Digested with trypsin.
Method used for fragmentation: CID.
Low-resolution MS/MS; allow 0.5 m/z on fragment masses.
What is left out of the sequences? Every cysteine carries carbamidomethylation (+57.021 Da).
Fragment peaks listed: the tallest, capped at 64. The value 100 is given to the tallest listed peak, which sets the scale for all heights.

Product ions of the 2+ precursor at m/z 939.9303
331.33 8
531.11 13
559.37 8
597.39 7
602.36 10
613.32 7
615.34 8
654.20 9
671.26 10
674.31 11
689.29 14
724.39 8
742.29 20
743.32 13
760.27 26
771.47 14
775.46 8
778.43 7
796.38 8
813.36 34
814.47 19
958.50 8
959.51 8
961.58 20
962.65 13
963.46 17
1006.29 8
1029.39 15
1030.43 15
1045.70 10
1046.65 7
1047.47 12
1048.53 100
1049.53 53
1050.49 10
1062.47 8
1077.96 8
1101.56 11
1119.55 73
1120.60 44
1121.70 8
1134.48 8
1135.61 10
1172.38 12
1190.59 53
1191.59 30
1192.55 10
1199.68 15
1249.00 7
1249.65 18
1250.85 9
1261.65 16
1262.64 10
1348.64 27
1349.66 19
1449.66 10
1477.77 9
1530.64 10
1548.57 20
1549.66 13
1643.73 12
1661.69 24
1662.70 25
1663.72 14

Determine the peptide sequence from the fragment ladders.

The neutral mass is 1877.846 Da for the 2+ precursor at m/z 939.9303.

Start at 19.018 (water plus a proton) and follow the y series from the C-terminus:
y 331.33: +312.31 = maybe R + R
y 559.37: +228.04 = possibly D + L/I, or E + V, or M + P, or N + N (order not shown)
y 674.31: +114.94 = D
y 775.46: +101.15 = T
y 961.58: +186.12 = possibly W, or A + D, or E + G, or S + V (order not shown)
y 1048.53: +86.95 = S
y 1119.55: +71.02 = A
y 1190.59: +71.04 = A
y 1261.65: +71.06 = A
y 1348.64: +86.99 = S
y 1477.77: +129.13 = E
Whole peptide (MH+) minus the last y ion: 401.08 = an unresolved gap

With a proton (1.007) as the starting point, the b ladder from the N-terminus reads:
b 531.11: +530.10 = an unresolved gap
b 689.29: +158.18 = possibly A + S, or G + T (order not shown)
b 760.27: +70.98 = A
b 1047.47: +287.20 = possibly M + R, or T + W (order not shown)
b 1449.66: +402.19 = an unresolved gap
b 1548.57: +98.91 = V
b 1661.69: +113.12 = L/I
Remainder from the last b ion to MH+ minus water: 199.15 = possibly A + K/Q (order not shown)

The complement of y 961.58 lies 129.19 from b 1047.47: E
The complement of y 775.46 lies 56.93 from b 1047.47: G
The complement of y 559.37 lies 129.17 from b 1449.66: E

Result: [401.08]ESAAASEGTDEVL[199.15], incomplete where a mass is shown. I and L are not distinguished.

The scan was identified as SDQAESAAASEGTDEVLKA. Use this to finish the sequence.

Gap 401.08 -> SDQA (401.155)
Gap 199.15 -> KA (199.132)
The whole peptide comes to 1877.849 Da, against 1877.846 measured.

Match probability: 0.99
Matched peaks:
y3: 331.33
y5: 559.37
y6: 674.31
y7: 775.46
y9: 961.58
y10: 1048.53
y11: 1119.55
y12: 1190.59
y13: 1261.65
y14: 1348.64
y15: 1477.77
b5: 531.11
b7: 689.29
b8: 760.27
b11: 1047.47
b15: 1449.66
b16: 1548.57
b17: 1661.69
y11-H2O: 1101.56
b7-H2O: 671.26
b8-H2O: 742.29
b9-H2O: 813.36
b11-H2O: 1029.39
b16-H2O: 1530.64
b17-H2O: 1643.73
y9 M+1: 962.65
y10 M+1: 1049.53
y11 M+1: 1120.60
y12 M+1: 1191.59
y13 M+1: 1262.64
y14 M+1: 1349.66
b16 M+1: 1549.66
b17 M+1: 1662.70